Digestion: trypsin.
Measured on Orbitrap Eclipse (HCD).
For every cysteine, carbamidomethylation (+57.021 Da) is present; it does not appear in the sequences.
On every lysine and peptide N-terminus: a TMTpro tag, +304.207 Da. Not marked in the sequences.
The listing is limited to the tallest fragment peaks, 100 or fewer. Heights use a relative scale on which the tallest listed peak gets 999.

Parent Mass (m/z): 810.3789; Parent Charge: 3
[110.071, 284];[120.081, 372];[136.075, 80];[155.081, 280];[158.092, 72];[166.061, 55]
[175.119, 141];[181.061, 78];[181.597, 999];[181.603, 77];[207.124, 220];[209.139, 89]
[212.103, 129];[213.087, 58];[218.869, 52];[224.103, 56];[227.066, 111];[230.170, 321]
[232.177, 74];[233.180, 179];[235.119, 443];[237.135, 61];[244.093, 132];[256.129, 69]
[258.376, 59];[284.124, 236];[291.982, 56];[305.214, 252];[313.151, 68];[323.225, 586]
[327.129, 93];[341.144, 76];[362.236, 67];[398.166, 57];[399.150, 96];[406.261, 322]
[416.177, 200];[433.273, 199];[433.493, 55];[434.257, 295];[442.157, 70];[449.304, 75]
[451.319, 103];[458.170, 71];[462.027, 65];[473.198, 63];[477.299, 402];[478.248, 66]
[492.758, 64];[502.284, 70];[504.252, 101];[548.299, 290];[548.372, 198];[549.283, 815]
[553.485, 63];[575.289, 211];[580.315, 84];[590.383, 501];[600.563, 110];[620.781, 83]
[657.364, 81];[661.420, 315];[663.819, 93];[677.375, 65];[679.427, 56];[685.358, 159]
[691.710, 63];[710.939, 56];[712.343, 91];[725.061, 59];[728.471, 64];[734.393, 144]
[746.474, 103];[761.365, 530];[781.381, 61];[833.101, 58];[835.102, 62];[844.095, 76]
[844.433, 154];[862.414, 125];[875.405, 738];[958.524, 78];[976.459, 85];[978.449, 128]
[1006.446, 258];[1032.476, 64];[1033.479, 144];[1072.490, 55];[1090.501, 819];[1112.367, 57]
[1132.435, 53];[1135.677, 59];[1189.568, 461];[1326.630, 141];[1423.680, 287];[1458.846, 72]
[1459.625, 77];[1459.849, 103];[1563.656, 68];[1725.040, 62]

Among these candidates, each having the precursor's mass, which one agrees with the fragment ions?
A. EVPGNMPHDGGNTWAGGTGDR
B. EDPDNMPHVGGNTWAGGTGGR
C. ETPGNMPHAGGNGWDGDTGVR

Result: B, EDPDNMPHVGGNTWAGGTGGR.

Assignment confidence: 0.99
Peak identities: 110.071 [imm. H], 158.092 [y1-NH3], 175.119 [y1], 305.214 [whole tag], 327.129 [int. PDN], 406.261 [a1], 434.257 [b1], 442.157 [int. DPDN], 458.170 [int. PDNM], 504.252 [y6], 549.283 [b2], 575.289 [y7], 620.781 [b8++], 663.819 [y14++], 712.343 [y15++], 761.365 [b4], 862.414 [y9], 875.405 [b5], 976.459 [y10], 978.449 [a6], 1006.446 [b6], 1033.479 [y11], 1072.490 [y12-H2O], 1090.501 [y12], 1189.568 [y13], 1326.630 [y14], 1423.680 [y15]